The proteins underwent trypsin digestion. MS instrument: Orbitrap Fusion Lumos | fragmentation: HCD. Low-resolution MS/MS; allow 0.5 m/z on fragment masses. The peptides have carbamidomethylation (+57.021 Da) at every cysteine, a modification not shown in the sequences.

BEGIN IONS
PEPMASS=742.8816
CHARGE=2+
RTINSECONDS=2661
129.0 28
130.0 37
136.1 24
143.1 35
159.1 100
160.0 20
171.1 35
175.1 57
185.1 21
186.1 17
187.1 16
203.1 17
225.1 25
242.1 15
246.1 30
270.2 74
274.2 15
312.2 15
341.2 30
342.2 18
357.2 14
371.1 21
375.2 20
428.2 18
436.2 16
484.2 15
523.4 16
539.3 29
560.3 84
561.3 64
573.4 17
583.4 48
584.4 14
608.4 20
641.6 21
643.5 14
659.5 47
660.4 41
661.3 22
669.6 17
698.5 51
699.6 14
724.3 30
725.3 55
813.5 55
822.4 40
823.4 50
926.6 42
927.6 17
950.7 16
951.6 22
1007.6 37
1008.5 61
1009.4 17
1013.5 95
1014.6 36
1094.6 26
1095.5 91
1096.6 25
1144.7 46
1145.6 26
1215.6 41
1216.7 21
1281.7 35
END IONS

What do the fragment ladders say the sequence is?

The precursor m/z of 742.8816 at charge 2+ translates to a neutral mass of 1483.749 Da.

The y ions, taken from the C-terminus, build up from water plus a proton (19.018):
y1 175.1: +156.1 = R
y2 312.2: +137.1 = H
y(n) 583.4: +271.2 = possibly D + R
y(n) 698.5: +115.1 = D
y(n) 813.5: +115.0 = D
y(n) 926.6: +113.1 = L/I
y(n) 1013.5: +86.9 = S
y(n) 1144.7: +131.2 = M
y(n) 1215.6: +70.9 = A
Final y -> MH+: 269.2 = possibly L/I + R

b ladder from the N-terminus, baseline proton = 1.007:
b2 171.1: +170.1 = possibly A + V, or G + L/I
b3 270.2: +99.1 = V
b4 341.2: +71.0 = A

Putting the steps together: (170.1 Da)VAMSLDD(271.2 Da)HR. This is not a full sequence. I and L are not distinguished.

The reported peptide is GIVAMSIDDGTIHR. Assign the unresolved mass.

GI weighs 170.106, for the gap of 170.1.
GTI weighs 271.153, for the gap of 271.2.
Total: 1483.745 Da calculated, 1483.749 Da from the precursor.

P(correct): 0.99
Fragment ions:
| m/z | ion |
|---|---|
| 175.1 | y_1 |
| 312.2 | y_2 |
| 583.4 | y_5 |
| 698.5 | y_6 |
| 813.5 | y_7 |
| 926.6 | y_8 |
| 1013.5 | y_9 |
| 1144.7 | y_10 |
| 1215.6 | y_11 |
| 608.4 | y_11^2 |
| 171.1 | b_2 |
| 270.2 | b_3 |
| 341.2 | b_4 |
| 143.1 | a_2 |
| 242.1 | a_3 |
| 584.4 | y_5 iso1 |
| 699.6 | y_6 iso1 |
| 927.6 | y_8 iso1 |
| 1014.6 | y_9 iso1 |
| 1145.6 | y_10 iso1 |
| 1216.7 | y_11 iso1 |